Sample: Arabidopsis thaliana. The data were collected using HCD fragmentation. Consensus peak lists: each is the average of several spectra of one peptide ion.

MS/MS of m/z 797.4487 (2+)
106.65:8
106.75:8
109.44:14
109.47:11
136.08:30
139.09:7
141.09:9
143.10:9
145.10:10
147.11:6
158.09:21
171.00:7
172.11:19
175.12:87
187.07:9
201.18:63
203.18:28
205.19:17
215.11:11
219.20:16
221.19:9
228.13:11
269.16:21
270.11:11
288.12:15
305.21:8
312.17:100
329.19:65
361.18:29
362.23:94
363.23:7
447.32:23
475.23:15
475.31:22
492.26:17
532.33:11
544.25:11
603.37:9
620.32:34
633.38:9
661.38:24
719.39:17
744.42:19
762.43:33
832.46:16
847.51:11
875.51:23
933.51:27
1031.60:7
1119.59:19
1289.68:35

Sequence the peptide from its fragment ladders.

At charge 2+, a precursor m/z of 797.4487 gives a neutral mass of 1592.883 Da.

y ladder as read from the C-terminus, with water plus a proton (19.018) as the base:
y1 175.12: +156.10 = R
y3 329.19: +154.07 = perhaps G + P (order unknown)
y4 492.26: +163.07 = Y
y? 620.32: +128.06 = perhaps Q, or A + G (order unknown)
y? 719.39: +99.07 = V
y? 832.46: +113.07 = L/I
y? 933.51: +101.05 = T
y? 1119.59: +186.08 = perhaps W, or A + D, or E + G (order unknown)
What is left from the last y ion to MH+: 474.30 = perhaps A + V, or G + L/I, after taking off the terminal +304.21 (order unknown)

From the N-terminus, the b series, with one proton (1.007) as its origin:
b1 362.23: +361.22 = G with the terminal +304.21
b2 475.31: +113.08 = L/I
b3 532.33: +57.02 = G
b4 661.38: +129.05 = E
b5 762.43: +101.05 = T
b6 875.51: +113.08 = L/I
b? 1031.60: +156.09 = perhaps R, or G + V (order unknown)

Given the precursor mass, the b ion at 1031.60 and the y ion at 620.32 break bonds that are 57.02 apart: G
Given the precursor mass, the b ion at 1031.60 and the y ion at 492.26 break bonds that are 71.04 apart: A

These steps get as far as [+304.2054]-GLGETLVGAY[154.07 Da]R, leaving the gaps open. L stands for leucine or isoleucine, which have the same mass.

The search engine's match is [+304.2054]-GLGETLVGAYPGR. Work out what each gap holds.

- PG: calculated 154.074, observed 154.07
Whole peptide: calculated 1592.883 Da, measured 1592.883.

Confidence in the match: 0.99
Ion assignments:
- 175.12: y1
- 329.19: y3
- 492.26: y4
- 620.32: y6
- 719.39: y7
- 832.46: y8
- 933.51: y9
- 1119.59: y11
- 362.23: b1
- 475.31: b2
- 532.33: b3
- 661.38: b4
- 762.43: b5
- 875.51: b6
- 1031.60: b8
- 158.09: y1-NH3
- 215.11: y2-NH3
- 312.17: y3-NH3
- 475.23: y4-NH3
- 744.42: b5-H2O
- 447.32: a2
- 847.51: a6
- 187.07: internal GE
- 228.13: internal VGA
- 270.11: internal GET-H2O
- 288.12: internal GET
- 136.08: imm Y
- 305.21: whole tag